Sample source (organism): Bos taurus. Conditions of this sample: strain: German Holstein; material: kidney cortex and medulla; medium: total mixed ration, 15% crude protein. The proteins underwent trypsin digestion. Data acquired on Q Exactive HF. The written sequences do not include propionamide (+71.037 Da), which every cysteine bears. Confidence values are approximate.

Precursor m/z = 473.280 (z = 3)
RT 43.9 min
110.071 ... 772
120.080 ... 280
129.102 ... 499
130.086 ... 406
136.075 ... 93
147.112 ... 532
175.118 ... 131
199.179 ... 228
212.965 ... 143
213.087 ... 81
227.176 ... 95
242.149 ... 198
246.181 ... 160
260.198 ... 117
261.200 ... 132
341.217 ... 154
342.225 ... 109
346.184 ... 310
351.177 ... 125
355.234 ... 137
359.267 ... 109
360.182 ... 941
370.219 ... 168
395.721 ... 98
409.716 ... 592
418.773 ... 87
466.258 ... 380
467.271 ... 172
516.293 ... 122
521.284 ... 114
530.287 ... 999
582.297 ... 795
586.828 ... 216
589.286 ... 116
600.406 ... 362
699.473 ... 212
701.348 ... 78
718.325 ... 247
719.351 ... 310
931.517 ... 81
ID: RNVPDHVLQLVK - 99%
Molecular formula: C63H108N20O17 | Theoretical neutral mass: 1416.8201 Da | Taxon: Bos taurus | Residues whose order the peaks leave open: R1-V3
Labelled peaks: 530.287 [b9 2+] | 360.182 [b6 2+] | 582.297 [b5] | 110.071 [imm H] | 409.716 [b7 2+] | 147.112 [y1] | 129.102 [y1-H2O] | 130.086 [y1-NH3] | 466.258 [b8 2+] | 600.406 [y5] | 719.351 [b6] | 586.828 [b10 2+] | 699.473 [y6] | 242.149 [int LQ] | 467.271 [b4] | 370.219 [b3] | 246.181 [y2] | 341.217 [int VLQ] | 355.234 [int LQL] | 351.177 [b6-H2O 2+] | 516.293 [y9-NH3 2+] | 521.284 [b9-H2O 2+] | 342.225 [a3] | 359.267 [y3] | 418.773 [y7 2+] | 213.087 [int PD] | 931.517 [b8] | 701.348 [b6-H2O]